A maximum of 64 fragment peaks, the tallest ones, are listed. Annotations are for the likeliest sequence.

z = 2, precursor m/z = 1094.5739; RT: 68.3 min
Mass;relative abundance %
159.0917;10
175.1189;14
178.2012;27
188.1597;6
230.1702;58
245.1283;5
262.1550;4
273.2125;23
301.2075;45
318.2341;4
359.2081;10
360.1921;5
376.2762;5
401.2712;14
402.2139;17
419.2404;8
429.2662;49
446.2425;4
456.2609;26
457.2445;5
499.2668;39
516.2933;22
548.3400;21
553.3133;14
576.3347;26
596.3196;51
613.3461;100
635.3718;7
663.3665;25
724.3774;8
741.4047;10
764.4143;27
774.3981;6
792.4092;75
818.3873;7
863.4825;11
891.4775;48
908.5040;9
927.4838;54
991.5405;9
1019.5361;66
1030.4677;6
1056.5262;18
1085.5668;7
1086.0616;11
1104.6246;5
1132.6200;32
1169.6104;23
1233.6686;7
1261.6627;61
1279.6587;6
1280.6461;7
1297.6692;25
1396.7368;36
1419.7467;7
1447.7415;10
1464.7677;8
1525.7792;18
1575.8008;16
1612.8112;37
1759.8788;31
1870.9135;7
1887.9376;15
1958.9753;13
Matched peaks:
- 159.0917: imm. W
- 175.1189: y(1)
- 230.1702: intact tag
- 245.1283: internal-PF
- 273.2125: a(1)
- 301.2075: b(1)
- 401.2712: a(2)
- 402.2139: y(3)-NH3
- 419.2404: y(3)
- 429.2662: b(2)
- 499.2668: y(4)-NH3
- 516.2933: y(4)
- 548.3400: a(3)
- 576.3347: b(3)
- 596.3196: y(5)-NH3
- 613.3461: y(5)
- 635.3718: a(4)
- 663.3665: b(4)
- 724.3774: y(6)-NH3
- 741.4047: y(6)
- 764.4143: a(5)
- 774.3981: b(5)-H2O
- 792.4092: b(5)
- 863.4825: a(6)
- 891.4775: b(6)
- 927.4838: y(7)
- 991.5405: a(7)
- 1019.5361: b(7)
- 1056.5262: y(8)
- 1085.5668: precursor-H2O²⁺
- 1086.0616: precursor-NH3²⁺
- 1104.6246: a(8)
- 1132.6200: b(8)
- 1169.6104: y(9)
- 1233.6686: a(9)
- 1261.6627: b(9)
- 1279.6587: y(10)-H2O
- 1280.6461: y(10)-NH3
- 1297.6692: y(10)
- 1396.7368: y(11)
- 1419.7467: a(10)
- 1447.7415: b(10)
- 1525.7792: y(12)
- 1575.8008: b(11)
- 1612.8112: y(13)
- 1759.8788: y(14)
- 1870.9135: y(15)-NH3
- 1887.9376: y(15)
Candidate sequences:
1. [TMT6plex]-AQFSEVQLEWQPPPFR: firm, 99%
Mods: a TMT 6/10/11-plex tag on the N-terminus | Explained intensity: 89% | Cleavages seen: 14 of 15 | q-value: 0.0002 | From protein: Thiol S-methyltransferase TMT1B (Tmt1b, Q9DD20) | Position in protein: 215-230 | Species: Mus musculus | Measured neutral mass: 2187.133 Da

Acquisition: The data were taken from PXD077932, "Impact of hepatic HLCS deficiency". Sample origin: Mus musculus. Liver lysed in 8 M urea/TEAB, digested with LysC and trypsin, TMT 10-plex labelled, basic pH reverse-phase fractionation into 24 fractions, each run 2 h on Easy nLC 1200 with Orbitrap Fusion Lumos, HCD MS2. Sample conditions: run type: fraction series; material: liver; genotype: Hlcs floxed; time: 24 h fasted; tmt mix: eGFP-injected control and iCre-injected Hlcs liver knockout; fraction: 5. The enzyme used for digestion was trypsin. Acquired on Orbitrap Fusion Lumos with HCD.